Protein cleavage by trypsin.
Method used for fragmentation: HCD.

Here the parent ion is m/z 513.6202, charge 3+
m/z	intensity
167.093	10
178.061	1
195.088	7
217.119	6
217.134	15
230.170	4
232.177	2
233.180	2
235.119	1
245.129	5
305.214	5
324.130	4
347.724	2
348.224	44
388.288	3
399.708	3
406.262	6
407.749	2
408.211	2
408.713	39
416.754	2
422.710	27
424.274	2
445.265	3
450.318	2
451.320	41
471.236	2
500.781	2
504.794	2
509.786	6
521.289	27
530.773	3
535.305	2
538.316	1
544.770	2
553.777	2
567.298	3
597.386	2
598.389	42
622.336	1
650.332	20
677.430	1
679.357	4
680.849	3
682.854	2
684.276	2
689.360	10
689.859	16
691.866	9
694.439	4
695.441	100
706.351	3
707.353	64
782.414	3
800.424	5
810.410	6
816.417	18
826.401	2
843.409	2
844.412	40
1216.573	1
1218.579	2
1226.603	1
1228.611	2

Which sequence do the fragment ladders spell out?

The precursor is at m/z 513.6202, its charge is 3+, and its neutral mass is 1537.839 Da.

Beginning at water plus a proton (19.018), read the y ions from the C-terminus:
y1 451.320: +432.302 = K(+304.21)
y2 598.389: +147.069 = F
y3 695.441: +97.052 = P
The whole peptide (MH+) lies 843.41 above the last y ion, matching a gap, not read here

With a proton (1.007) as the starting point, the b ladder from the N-terminus reads:
b1 406.262: +405.255 = T with the terminal +304.21
b2 521.289: +115.027 = D
b3 650.332: +129.043 = E
b4 707.353: +57.021 = G
b5 844.412: +137.059 = H
Subtract the last b ion from the whole peptide (MH+, less water): 676.42 = a gap, not read here

Answer: the peptide is (+304.21)-TDEGHPFK(+304.21), with calculated mass 1537.839 Da.

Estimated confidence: confident, 99%
Peak assignments:
mz,ion
167.093,internal-GH-CO
195.088,internal-GH
217.134,internal-PF-CO
235.119,internal-HP
245.129,internal-PF
305.214,intact tag
324.130,internal-EGH
348.224,y3^2
406.262,b1
416.754,y4^2
422.710,b5^2
445.265,y5^2
451.320,y1
471.236,b6^2
500.781,y6-H2O^2
509.786,y6^2
521.289,b2
544.770,b7^2
567.298,y7^2
598.389,y2
622.336,a3
650.332,b3
677.430,y3-H2O
679.357,a4
695.441,y3
707.353,b4
816.417,a5
826.401,b5-H2O
844.412,b5